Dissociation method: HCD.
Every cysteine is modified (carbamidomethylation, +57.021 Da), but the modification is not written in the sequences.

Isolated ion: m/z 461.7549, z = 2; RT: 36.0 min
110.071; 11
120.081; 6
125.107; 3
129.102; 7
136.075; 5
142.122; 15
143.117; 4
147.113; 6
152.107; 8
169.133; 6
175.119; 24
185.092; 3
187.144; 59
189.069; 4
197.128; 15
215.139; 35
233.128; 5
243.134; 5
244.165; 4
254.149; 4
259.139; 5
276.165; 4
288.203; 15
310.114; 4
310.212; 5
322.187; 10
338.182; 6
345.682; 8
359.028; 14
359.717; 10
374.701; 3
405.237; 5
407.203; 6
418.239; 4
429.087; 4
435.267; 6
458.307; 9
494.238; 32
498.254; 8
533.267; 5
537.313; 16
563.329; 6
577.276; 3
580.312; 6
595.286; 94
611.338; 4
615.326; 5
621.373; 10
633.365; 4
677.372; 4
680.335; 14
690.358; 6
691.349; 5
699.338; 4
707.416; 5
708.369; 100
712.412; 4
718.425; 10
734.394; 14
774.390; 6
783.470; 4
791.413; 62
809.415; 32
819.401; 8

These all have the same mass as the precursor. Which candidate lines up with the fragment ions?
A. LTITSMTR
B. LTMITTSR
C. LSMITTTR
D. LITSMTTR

A, which is LTITSMTR. Totals of matched b and y ions: 8 for A, 4 for B, 3 for C and 4 for D.

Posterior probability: 99%
Peak annotations: {"708.369": "y6", "595.286": "y5", "791.413": "y7-H2O", "187.144": "a2", "215.139": "b2", "809.415": "y7", "494.238": "y4", "175.119": "y1", "197.128": "b2-H2O", "345.682": "y6-H2O^2", "690.358": "y6-H2O", "407.203": "y3", "691.349": "y6-NH3", "310.212": "b3-H2O", "259.139": "y2-NH3", "276.165": "y2", "577.276": "y5-H2O"}